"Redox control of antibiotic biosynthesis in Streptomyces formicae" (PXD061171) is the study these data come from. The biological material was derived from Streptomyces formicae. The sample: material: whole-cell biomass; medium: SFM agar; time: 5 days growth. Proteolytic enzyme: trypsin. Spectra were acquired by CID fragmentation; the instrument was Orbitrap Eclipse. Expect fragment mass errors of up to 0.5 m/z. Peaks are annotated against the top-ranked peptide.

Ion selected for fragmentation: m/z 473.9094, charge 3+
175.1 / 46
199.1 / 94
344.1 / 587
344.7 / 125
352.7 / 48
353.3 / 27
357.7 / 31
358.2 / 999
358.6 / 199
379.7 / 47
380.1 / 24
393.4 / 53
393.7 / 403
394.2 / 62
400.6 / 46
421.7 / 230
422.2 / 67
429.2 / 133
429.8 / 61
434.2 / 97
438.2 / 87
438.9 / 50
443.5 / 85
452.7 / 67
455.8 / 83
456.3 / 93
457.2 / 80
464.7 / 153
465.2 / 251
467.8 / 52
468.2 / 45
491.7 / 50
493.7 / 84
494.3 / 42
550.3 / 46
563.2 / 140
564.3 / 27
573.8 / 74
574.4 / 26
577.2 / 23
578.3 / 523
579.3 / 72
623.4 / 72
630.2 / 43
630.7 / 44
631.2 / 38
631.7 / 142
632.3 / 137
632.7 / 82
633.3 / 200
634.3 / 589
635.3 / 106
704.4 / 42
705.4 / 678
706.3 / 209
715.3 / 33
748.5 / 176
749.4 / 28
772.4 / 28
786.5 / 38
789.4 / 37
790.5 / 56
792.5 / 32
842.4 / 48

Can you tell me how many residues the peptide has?
Residues: 9.

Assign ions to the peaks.
- y1, 175.1
- y6-H2O++, 344.1
- y6++, 353.3
- b3++, 358.2
- b4++, 393.7
- y7++, 421.7
- b5++, 429.2
- y3, 434.2
- b1, 465.2
- b6++, 493.7
- a2, 550.3
- y4, 563.2
- y4 13C, 564.3
- b7++, 573.8
- b2, 578.3
- b2 13C, 579.3
- b8++, 623.4
- y5, 634.3
- y5 13C, 635.3
- y6, 705.4
- y6 13C, 706.3
- b3, 715.3
- b4, 786.5
- y7, 842.4

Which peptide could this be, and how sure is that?
[TMTpro]-C[Carbamidomethyl]IHAAEC[Carbamidomethyl]VR 0.99